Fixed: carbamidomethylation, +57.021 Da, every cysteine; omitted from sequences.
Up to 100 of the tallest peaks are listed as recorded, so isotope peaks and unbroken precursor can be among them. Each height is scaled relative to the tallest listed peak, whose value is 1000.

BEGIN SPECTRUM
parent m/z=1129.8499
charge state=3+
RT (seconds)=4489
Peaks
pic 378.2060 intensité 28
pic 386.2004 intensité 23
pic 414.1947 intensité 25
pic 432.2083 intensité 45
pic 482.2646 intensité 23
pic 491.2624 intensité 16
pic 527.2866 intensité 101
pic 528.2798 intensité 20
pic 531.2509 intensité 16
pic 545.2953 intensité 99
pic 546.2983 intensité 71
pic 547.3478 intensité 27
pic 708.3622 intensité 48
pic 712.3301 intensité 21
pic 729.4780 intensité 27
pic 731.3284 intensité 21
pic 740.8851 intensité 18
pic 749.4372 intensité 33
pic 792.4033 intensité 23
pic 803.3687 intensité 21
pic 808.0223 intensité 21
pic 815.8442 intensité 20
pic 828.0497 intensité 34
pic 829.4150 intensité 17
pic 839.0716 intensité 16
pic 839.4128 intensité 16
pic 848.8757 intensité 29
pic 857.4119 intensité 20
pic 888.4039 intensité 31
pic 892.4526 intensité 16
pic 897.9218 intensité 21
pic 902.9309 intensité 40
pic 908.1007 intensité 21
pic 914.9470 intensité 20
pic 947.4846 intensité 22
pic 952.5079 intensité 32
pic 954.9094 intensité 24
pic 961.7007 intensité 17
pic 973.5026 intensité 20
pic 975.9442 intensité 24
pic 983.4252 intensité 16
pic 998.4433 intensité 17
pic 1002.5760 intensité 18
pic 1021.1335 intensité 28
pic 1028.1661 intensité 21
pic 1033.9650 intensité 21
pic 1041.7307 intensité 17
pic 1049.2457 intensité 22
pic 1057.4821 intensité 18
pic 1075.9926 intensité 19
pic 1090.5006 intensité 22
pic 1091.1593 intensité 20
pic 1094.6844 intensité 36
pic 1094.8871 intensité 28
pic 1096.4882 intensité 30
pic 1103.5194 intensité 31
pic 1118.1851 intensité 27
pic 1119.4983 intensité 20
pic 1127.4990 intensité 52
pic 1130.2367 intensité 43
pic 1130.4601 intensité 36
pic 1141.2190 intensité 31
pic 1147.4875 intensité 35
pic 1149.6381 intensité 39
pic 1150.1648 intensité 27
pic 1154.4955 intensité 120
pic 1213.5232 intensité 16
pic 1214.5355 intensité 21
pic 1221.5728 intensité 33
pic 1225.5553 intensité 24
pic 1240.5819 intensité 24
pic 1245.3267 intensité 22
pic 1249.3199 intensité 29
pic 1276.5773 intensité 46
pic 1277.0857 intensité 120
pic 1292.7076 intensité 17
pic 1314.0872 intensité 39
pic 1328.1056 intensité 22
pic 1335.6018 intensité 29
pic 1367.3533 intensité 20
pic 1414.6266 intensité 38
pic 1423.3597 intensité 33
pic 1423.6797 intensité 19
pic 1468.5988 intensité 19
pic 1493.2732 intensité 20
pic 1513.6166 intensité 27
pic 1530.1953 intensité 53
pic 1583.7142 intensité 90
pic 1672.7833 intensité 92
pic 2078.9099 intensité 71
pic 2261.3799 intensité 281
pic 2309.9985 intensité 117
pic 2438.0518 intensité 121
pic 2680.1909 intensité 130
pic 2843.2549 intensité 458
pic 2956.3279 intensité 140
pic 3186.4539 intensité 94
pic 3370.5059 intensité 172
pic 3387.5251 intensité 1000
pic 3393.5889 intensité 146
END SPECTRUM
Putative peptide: TTQTIYELEETGIHGMCPSNYATEVNAETK (90%)
Modifications: only the fixed ones
Molecular formula: C143H223N37O54S2
Mass error: -0.1 ppm
Explained intensity: 47%
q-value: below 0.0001
Source protein: Vitellogenin 3, phosvitinless (vtg3, A0A8D0AVN1)
Location: 146-175
Measured neutral mass: 3386.528 Da
Stretches of unproven order: T1-T4, E7-L8, G12-I13, H14-M16, P18-Y21, A22-K30
Peaks accounted for:
3387.5251,precursor
2843.2549,y25
2956.3279,y26
2680.1909,y24
2438.0518,y22
527.2866,b5-H2O
545.2953,b5
1583.7142,y14
2078.9099,y19
546.2983,b5 iso1
708.3622,b6
432.2083,b4
902.9309,b16²⁺
1221.5728,y11-H2O
848.8757,y15-H2O²⁺
414.1947,b4-H2O
954.9094,y17²⁺
1090.5006,y20²⁺
712.3301,y13²⁺
1213.5232,b21²⁺

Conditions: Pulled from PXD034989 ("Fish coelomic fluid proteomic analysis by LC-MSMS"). Protease for the digest: trypsin. The spectra were recorded on timsTOF Pro.